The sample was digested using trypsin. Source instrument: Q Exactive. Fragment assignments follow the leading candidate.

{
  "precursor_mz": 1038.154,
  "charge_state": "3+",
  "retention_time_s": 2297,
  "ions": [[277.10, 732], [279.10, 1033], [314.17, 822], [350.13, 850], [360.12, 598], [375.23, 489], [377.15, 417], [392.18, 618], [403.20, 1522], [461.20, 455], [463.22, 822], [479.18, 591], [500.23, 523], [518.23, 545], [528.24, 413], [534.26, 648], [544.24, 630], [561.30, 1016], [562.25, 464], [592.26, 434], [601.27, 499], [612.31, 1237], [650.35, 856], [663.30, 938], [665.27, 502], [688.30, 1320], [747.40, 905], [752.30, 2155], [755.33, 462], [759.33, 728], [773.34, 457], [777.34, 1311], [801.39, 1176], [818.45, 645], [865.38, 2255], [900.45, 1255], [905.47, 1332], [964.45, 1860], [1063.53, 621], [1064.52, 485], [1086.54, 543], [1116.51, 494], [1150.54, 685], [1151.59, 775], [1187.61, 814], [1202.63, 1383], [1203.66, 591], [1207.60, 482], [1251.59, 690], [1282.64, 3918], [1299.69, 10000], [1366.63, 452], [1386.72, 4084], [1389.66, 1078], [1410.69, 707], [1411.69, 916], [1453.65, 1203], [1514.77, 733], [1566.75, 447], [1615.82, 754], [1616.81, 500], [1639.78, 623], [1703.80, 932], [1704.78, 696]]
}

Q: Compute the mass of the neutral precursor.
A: Computed: 3111.440 Da. Method: (m/z − 1.00728) × 3.

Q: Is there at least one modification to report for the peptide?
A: Yes. Modification(s): oxidation on M10 and oxidation on M23.

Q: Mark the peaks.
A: 403.20 [y3+]; 518.23 [y4+]; 665.27 [y5+]; 752.30 [y6+]; 865.38 [y7+]; 964.45 [y8+]; 1063.53 [y9+]; 1150.54 [y10+]; 1251.59 [y11+]; 1366.63 [y12+]; 1453.65 [y13+]; 1566.75 [y14+]; 1703.80 [y15+]; 905.47 [b8+]; 601.27 [y5-CH4SO+]; 688.30 [y6-CH4SO+]; 801.39 [y7-CH4SO+]; 900.45 [y8-CH4SO+]; 1187.61 [y11-CH4SO+]; 1389.66 [y13-CH4SO+]; 314.17 [internal AEL]; 377.15 [internal M[Oxidation]QT]

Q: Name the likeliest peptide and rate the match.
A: VIYEAELSQM[Oxidation]QTHISDTSVVLSM[Oxidation]DNNR (prob. 99%)

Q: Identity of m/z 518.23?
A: You are looking at y4+ at m/z 518.23, which corresponds to the last 4 residues (DNNR), charge 1+.

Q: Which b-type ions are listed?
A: b8.